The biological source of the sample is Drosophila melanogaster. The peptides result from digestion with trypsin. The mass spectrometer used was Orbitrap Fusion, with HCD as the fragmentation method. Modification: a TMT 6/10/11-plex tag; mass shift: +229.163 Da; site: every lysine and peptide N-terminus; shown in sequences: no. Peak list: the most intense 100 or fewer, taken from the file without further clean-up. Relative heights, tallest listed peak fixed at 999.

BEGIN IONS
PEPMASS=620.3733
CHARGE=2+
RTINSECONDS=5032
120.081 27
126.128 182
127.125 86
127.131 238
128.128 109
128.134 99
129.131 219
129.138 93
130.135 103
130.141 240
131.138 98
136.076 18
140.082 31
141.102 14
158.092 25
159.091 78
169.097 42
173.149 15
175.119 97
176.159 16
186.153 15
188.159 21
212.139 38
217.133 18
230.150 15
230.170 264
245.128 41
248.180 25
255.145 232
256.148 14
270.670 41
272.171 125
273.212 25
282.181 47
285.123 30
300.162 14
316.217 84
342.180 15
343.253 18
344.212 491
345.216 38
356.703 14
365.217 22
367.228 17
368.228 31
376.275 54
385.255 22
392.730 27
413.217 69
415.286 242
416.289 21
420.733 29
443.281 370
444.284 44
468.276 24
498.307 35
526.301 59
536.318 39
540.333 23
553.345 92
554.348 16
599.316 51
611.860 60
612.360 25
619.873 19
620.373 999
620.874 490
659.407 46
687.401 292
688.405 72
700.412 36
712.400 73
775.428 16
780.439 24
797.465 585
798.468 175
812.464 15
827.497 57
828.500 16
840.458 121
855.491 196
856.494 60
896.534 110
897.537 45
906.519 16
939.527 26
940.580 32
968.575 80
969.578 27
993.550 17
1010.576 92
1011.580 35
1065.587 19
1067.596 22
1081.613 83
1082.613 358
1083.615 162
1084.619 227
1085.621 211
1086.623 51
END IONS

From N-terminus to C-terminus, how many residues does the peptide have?
Its length is 9 residues.

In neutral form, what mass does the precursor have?
Using (m/z − 1.00728) × 2, the mass is 1238.732 Da.

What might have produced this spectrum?
NVPFPALPR, 99%

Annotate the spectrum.
y1 at 175.119; y2 at 272.171; y3 at 385.255; y5 at 553.345; y6 at 700.412; y7 at 797.465; y8 at 896.534; b1 at 344.212; b2 at 443.281; b3 at 540.333; b4 at 687.401; b6 at 855.491; b7 at 968.575; y1-NH3 at 158.092; y2-NH3 at 255.145; y3-NH3 at 368.228; y5-NH3 at 536.318; y7-NH3 at 780.439; a1 at 316.217; a2 at 415.286; a4 at 659.407; a6 at 827.497; a7 at 940.580; p-NH3++ at 611.860; p++ at 620.373; int PA-CO at 141.102; int PA at 169.097; int PF-CO at 217.133; int PF at 245.128; int PAL at 282.181; int PFP at 342.180; int PFPA at 413.217; int PFPAL at 526.301; immonium F at 120.081; tag ion at 230.170; tag reporter at 126.128; tag reporter at 127.125; tag reporter at 127.131; tag reporter at 128.128; tag reporter at 128.134; tag reporter at 129.131; tag reporter at 129.138; tag reporter at 130.135; tag reporter at 130.141; tag reporter at 131.138; y2-NH3 isotope at 256.148; b1 isotope at 345.216; a2 isotope at 416.289; b2 isotope at 444.284; y5 isotope at 554.348; p-NH3++ isotope at 612.360; p++ isotope at 620.874; b4 isotope at 688.405; y7 isotope at 798.468; a6 isotope at 828.500; b6 isotope at 856.494; y8 isotope at 897.537; b7 isotope at 969.578

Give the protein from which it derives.
Chaoptin (chp, P12024), residues 66 to 74 (other genes whose proteins hold it: 1).

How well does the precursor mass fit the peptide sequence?
Since the calculated m/z is 620.3742, the error works out to -1.4 ppm.